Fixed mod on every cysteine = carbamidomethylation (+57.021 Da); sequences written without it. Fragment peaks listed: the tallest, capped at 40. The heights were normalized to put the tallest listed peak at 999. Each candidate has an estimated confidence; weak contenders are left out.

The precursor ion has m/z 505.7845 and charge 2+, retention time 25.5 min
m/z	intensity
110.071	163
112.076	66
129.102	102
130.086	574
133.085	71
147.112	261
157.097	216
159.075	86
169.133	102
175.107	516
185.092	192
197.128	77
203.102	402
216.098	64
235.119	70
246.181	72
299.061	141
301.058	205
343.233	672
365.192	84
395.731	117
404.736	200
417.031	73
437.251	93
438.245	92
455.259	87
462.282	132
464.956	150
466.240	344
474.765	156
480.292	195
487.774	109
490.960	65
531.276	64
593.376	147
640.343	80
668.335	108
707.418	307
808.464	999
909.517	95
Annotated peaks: 110.071 (immonium H) | 129.102 (y1-H2O+) | 130.086 (y1-NH3+) | 147.112 (y1+) | 169.133 (int(PV-CO)) | 175.107 (a2+) | 185.092 (b2-H2O+) | 197.128 (int(PV)) | 203.102 (b2+) | 216.098 (int(TN)) | 235.119 (int(HP)) | 246.181 (y2+) | 343.233 (y3+) | 365.192 (int(NLH)) | 395.731 (y7-H2O++) | 404.736 (y7++) | 455.259 (y8++) | 462.282 (y4-H2O+) | 466.240 (int(TNLH)) | 480.292 (y4+) | 531.276 (b5+) | 593.376 (y5+) | 640.343 (a6+) | 668.335 (b6+) | 707.418 (y6+) | 808.464 (y7+) | 909.517 (y8+)
Best match: TTTNLHPVK, near certain
Mass error: -1.2 ppm | Protein match: Ankyrin repeat and MYND domain-containing protein 2 (ANKMY2, Q8IV38) | Location: 169-177 | Species: Homo sapiens | Measured neutral mass: 1009.554 Da

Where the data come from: The sample was taken from Homo sapiens. Ion dissociation was performed by HCD.